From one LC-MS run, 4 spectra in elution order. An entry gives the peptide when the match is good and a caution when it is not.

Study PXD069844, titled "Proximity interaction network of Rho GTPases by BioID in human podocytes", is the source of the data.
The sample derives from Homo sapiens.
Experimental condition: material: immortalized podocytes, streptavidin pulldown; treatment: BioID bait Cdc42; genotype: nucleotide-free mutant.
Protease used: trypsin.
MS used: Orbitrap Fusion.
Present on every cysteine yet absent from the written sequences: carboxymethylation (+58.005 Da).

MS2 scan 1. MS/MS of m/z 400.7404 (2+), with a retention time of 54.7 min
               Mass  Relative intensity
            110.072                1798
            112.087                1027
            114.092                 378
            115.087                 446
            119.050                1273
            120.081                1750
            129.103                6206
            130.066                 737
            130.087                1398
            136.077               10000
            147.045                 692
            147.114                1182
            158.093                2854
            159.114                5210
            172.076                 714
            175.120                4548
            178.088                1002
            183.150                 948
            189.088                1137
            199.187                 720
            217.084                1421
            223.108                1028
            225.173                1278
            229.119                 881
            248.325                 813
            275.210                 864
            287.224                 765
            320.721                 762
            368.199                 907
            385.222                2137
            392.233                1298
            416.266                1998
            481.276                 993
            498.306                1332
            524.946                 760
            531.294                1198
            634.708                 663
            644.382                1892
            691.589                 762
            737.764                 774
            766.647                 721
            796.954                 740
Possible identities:
* RLDLAGR [moderate, 80%]
* something unlisted [very weak, 20%]
Peak assignments:
  175.120 y1
  416.266 y4
  531.294 y5
  644.382 y6
  385.222 b3
  498.306 b4
  158.093 y1-NH3
  368.199 b3-NH3
  481.276 b4-NH3
  392.233 precursor-NH3²⁺
  112.087 Imm-R-NH3

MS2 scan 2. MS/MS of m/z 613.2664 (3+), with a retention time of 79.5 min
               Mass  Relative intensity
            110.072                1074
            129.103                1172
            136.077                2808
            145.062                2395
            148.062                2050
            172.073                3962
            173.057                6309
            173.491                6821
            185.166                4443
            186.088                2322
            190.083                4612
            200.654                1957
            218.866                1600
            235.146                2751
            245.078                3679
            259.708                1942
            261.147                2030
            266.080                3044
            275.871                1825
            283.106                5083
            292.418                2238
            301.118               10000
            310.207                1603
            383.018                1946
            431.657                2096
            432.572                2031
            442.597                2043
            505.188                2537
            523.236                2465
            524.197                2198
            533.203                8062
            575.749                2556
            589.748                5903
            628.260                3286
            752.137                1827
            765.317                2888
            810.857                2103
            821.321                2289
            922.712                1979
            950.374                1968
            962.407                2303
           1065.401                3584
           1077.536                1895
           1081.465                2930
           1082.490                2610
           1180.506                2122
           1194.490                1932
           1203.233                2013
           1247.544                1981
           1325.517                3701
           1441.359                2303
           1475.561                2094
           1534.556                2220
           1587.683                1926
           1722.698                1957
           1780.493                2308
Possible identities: unassigned

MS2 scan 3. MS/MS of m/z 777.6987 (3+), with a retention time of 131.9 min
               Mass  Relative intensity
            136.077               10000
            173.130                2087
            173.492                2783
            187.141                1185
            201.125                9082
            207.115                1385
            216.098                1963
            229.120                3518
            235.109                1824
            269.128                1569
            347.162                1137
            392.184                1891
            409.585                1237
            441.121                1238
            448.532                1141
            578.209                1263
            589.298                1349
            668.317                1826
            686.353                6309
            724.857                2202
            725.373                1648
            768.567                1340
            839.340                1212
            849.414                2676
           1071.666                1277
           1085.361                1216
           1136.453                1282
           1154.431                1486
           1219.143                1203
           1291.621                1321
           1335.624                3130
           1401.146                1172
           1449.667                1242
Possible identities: not identified

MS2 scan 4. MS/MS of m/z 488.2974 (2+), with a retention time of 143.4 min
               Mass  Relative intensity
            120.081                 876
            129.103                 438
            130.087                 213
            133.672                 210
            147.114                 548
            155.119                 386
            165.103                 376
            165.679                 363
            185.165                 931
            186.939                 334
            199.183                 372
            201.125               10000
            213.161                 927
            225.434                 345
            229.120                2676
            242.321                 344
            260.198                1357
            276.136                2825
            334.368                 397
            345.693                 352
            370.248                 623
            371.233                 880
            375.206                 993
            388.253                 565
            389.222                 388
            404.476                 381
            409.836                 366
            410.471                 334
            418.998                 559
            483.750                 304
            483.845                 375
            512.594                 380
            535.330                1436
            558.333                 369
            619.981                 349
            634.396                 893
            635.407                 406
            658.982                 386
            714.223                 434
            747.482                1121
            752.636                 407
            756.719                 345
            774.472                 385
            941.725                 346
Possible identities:
* DILINFLK [weak, 55%]
* something unlisted [weak, 45%]
Peak assignments:
  147.114 y1
  260.198 y2
  634.396 y5
  747.482 y6
  229.120 b2
  129.103 y1-H2O
  130.087 y1-NH3
  201.125 a2
  375.206 int. INF
  120.081 Imm-F